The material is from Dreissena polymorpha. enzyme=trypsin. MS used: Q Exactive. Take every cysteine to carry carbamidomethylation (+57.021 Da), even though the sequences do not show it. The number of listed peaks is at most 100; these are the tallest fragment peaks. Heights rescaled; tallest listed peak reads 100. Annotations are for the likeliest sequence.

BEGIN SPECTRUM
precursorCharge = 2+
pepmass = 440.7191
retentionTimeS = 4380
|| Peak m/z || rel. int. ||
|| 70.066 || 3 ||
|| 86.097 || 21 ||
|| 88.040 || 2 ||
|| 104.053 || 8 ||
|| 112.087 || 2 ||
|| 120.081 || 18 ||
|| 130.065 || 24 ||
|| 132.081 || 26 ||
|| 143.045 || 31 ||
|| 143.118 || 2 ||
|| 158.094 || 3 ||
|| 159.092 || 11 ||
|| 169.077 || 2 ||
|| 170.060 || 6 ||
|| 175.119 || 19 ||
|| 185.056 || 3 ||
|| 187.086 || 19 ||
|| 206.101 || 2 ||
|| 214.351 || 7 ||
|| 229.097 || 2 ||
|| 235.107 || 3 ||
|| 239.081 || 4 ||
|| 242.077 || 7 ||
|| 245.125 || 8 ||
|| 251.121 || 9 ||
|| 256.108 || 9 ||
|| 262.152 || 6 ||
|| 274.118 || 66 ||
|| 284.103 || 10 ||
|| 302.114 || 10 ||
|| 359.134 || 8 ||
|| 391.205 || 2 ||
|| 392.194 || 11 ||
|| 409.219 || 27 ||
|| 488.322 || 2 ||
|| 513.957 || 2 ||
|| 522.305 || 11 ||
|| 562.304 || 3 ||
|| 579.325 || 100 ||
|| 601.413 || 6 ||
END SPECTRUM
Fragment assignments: 175.119 -> y1 +R, 262.152 -> y2 +S, 409.219 -> y3 +F, 522.305 -> y4 +I, 579.325 -> y5 +G, 302.114 -> b2 +DW, 359.134 -> b3 +G, 158.094 -> y1-17, 245.125 -> y2-17, 391.205 -> y3-18, 392.194 -> y3-17, 562.304 -> y5-17, 284.103 -> b2-18, 88.040 -> a1, 274.118 -> a2, 235.107 -> int. FS, 86.097 -> immonium L/I, 112.087 -> immonium R-17, 120.081 -> immonium F, 159.092 -> immonium W
Best hit: DWGIFSR
Assignment confidence: 0.99
Mods: none
Calculated monoisotopic mass: 879.4239 Da
Error: -0.3 ppm
Share of listed intensity explained: 66%
Bonds covered: 5 of 6
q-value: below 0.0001